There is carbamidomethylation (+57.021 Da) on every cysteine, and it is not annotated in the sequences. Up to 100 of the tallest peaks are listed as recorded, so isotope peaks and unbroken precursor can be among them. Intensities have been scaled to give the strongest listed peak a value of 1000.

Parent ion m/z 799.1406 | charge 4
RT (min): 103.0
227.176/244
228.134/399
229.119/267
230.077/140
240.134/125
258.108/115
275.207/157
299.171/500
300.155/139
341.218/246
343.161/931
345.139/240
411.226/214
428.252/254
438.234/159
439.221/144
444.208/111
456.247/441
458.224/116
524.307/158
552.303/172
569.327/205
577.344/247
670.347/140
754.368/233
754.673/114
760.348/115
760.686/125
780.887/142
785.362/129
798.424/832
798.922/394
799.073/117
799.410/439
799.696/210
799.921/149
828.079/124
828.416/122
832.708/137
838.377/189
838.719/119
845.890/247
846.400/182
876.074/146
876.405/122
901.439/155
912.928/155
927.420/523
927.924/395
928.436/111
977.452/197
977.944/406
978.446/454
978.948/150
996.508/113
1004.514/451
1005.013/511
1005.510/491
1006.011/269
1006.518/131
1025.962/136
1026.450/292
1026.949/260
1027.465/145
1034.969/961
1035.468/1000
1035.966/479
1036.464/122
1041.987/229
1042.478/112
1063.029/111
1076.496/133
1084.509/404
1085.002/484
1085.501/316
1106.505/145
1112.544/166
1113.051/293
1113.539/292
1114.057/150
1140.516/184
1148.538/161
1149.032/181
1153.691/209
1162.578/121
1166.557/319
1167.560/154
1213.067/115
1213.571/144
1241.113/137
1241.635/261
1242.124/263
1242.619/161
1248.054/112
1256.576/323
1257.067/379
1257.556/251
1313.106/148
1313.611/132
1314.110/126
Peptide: LDNLLLSEQVNTYCQHVHQFSTQSFGK - 99%
Mods: only the fixed ones
Molecular formula: C140H213N39O45S
Calculated monoisotopic mass: 3192.5298 Da
Precursor error: +1.1 ppm
Share of listed intensity explained: 54%
Backbone bonds with an ion: 16 of 26
Protein's organism: Nematostella vectensis
Observed mass: 3192.533 Da
Ion assignments:
int(LL)	227.176
int(NL)	228.134
b2	229.119
int(DN)	230.077
int(EQ)	258.108
int(NLL)	341.218
b3	343.161
int(SEQ)	345.139
a4	428.252
y4	438.234
b4-NH3	439.221
int(SEQV)	444.208
b4	456.247
int(LSEQ)	458.224
b5-NH3	552.303
b5	569.327
y7	754.368
y14²⁺	845.890
y8	901.439
y15²⁺	927.420
y15²⁺ iso1	927.924
y16²⁺	977.944
y16²⁺ iso1	978.446
y16²⁺ iso2	978.948
y17-H2O²⁺	1025.962
y17-NH3²⁺	1026.450
y17-NH3²⁺ iso1	1026.949
y17²⁺	1034.969
y17²⁺ iso1	1035.468
y17²⁺ iso2	1035.966
y17²⁺ iso3	1036.464
y18²⁺	1084.509
y18²⁺ iso1	1085.002
y18²⁺ iso2	1085.501
y19²⁺	1148.538
y19²⁺ iso1	1149.032
y10	1166.557
y10 iso1	1167.560
y20²⁺	1213.067
y20²⁺ iso1	1213.571
y21-NH3²⁺	1248.054
y21²⁺	1256.576
y21²⁺ iso1	1257.067
y22²⁺	1313.106
y22²⁺ iso1	1313.611
y22²⁺ iso2	1314.110

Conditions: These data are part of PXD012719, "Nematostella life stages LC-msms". Organism: Nematostella vectensis. Digest: trypsin. Tandem mass spectra were obtained on Q Exactive by means of HCD fragmentation.